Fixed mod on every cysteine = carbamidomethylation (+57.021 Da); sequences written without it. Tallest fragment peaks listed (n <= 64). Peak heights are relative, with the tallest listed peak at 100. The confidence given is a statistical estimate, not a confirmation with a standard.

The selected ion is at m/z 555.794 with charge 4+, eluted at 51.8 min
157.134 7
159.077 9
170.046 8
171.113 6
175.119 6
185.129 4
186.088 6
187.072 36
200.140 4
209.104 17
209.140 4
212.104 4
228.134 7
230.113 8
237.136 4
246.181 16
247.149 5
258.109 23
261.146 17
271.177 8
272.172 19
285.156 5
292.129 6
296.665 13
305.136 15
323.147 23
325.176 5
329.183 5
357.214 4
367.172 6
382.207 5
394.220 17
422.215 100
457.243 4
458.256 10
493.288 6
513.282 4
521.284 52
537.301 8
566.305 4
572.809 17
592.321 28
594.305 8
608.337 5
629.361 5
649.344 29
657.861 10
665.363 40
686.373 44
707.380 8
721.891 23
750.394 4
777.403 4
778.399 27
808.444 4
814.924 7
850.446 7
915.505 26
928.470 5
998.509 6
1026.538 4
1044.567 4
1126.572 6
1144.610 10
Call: HANVVAGEAGGITQHIGAYQVK
Conf.: 0.99
Not ruled out: -
Modified residues: none; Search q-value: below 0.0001; Species: Paracoccus denitrificans; Precursor neutral mass: 2219.147 Da
Assigned peaks:
* 159.077 = internal GE-CO
* 171.113 = internal VA
* 186.088 = internal AN
* 187.072 = internal GE
* 200.140 = internal QV-CO
* 209.104 = b2
* 212.104 = internal TQ-H2O
* 228.134 = internal QV
* 230.113 = internal TQ
* 246.181 = y2
* 258.109 = internal AGE
* 261.146 = b5++
* 285.156 = internal ANV
* 292.129 = internal YQ
* 296.665 = b6++
* 305.136 = b3-H2O
* 323.147 = b3
* 325.176 = b7++
* 329.183 = internal GGIT
* 357.214 = y3-NH3
* 367.172 = internal TQH
* 382.207 = y10+++
* 394.220 = a4
* 422.215 = b4
* 458.256 = y8++
* 493.288 = a5
* 521.284 = b5
* 537.301 = y4
* 572.809 = y10++
* 592.321 = b6
* 608.337 = y5
* 649.344 = b7
* 657.861 = y12++
* 665.363 = y6
* 686.373 = y13++
* 721.891 = y14++
* 777.403 = y15-H2O++
* 814.924 = y16++
* 850.446 = y17++
* 915.505 = y8
* 1026.538 = y9-NH3
* 1144.610 = y10

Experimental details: The sample material stems from Paracoccus denitrificans PD1222. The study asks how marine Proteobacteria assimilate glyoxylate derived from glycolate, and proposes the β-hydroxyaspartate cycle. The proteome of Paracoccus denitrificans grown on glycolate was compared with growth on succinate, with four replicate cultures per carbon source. Experimental condition: strain: PD1222; material: cells; time: mid-exponential phase; extract: SDS lysate, tryptic peptides (SP3). Proteins were proteolysed with trypsin. Measurements were performed with Q Exactive as the instrument.